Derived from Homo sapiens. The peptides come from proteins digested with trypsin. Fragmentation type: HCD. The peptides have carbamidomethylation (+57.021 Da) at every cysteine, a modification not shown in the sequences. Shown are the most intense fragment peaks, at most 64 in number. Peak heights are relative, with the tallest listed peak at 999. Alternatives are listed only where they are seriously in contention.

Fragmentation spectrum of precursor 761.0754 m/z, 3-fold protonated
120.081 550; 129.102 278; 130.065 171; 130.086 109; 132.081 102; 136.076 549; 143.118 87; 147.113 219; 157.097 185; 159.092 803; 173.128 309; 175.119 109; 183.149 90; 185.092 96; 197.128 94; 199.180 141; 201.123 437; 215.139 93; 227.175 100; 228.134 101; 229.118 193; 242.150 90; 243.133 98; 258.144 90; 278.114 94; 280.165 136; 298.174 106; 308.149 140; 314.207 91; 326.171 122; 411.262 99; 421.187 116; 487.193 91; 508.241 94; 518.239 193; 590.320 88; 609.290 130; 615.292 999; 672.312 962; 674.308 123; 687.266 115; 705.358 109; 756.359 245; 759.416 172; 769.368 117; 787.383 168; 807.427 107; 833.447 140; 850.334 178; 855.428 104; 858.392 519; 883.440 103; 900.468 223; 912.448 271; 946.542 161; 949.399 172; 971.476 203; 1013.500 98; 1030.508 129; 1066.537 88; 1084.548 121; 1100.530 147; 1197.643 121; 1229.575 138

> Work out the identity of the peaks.
y1 +K	147.11
y4 +GCG	421.19
y5 +P	518.24
y6 +P	615.29
y6^2	308.15
y7 +G	672.31
y8 +W	858.39
y9 +L	971.48
b2 +SL	201.12
b3 +L	314.21
b7	787.38
b8 +I	900.47
b10 +PS	1084.55
b11 +L	1197.64
y1-H2O	129.10
y1-NH3	130.09
b7-H2O	769.37
b8-NH3	883.44
b10-H2O	1066.54
a2	173.13
PS-CO internal	157.10
PS internal	185.09
LL-CO internal	199.18
LE-CO internal	215.14
LL internal	227.18
LE internal	243.13
IPS-H2O internal	280.17
IPS internal	298.17
IPSL internal	411.26
imm. W	159.09

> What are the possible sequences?
SLLETNEIPSLILWGPPGCGK
Confidence: highly likely, 90%

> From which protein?
ATPase WRNIP1 (WRNIP1, Q96S55), residues 254 to 274.